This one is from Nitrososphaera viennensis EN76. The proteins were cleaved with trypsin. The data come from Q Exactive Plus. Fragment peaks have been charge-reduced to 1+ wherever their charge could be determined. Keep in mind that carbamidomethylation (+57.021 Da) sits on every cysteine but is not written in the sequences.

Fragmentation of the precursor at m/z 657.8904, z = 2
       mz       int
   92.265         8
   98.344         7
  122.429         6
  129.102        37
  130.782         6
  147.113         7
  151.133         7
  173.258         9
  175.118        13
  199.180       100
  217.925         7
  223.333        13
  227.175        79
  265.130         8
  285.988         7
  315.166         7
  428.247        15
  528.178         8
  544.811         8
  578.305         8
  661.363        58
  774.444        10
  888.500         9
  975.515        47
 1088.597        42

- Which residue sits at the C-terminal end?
  R (arginine).

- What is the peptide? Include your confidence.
  ILLSNIGVSKDR 99%

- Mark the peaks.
  199.180 -> a2 | 227.175 -> b2 | 661.363 -> y6 | 975.515 -> y9 | 1088.597 -> y10 | 428.247 -> LLSN internal | 175.118 -> y1 | 774.444 -> y7 | 888.500 -> y8 | 544.811 -> y10++ | 315.166 -> LSN internal

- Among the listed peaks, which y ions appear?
  y1, y6, y7, y8, y9 and y10.

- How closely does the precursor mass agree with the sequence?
  The calculated value is m/z 657.8906, and the resulting error is -0.3 ppm.